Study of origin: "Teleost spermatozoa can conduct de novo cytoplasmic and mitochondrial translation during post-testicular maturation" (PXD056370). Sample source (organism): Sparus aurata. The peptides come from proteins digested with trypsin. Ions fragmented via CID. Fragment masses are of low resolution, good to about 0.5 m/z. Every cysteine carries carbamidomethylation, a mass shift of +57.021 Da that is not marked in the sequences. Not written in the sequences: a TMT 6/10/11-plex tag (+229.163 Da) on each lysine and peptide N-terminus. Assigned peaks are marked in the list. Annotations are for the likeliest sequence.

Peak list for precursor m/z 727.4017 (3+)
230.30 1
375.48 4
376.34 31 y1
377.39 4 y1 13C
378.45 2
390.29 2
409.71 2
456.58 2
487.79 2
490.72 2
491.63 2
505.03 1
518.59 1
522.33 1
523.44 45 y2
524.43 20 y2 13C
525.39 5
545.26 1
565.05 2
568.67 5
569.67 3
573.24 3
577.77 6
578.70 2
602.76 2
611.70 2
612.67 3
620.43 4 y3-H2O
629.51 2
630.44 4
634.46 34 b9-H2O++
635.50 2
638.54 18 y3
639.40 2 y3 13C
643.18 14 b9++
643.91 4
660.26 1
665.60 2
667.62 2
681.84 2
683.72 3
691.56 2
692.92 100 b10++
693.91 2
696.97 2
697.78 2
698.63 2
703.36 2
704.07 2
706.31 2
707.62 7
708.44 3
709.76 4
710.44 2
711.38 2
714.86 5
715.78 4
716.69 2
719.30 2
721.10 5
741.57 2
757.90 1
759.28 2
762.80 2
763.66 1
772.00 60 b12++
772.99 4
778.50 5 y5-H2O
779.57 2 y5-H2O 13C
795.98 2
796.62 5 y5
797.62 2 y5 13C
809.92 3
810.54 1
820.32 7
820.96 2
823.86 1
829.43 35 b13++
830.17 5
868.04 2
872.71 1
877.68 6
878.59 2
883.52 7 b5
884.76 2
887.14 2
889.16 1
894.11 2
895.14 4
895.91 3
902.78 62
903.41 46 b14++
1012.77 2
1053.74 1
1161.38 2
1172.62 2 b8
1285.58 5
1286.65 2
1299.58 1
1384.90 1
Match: EPLQWSTTLVASDFK (prob. 0.99)
Mods: only the fixed ones
Matched intensity: 62%
Source protein: Outer dynein arm docking complex subunit 2 (ODAD2, A0A671YSG6)
Protein's organism: Sparus aurata
Neutral mass: 2179.183 Da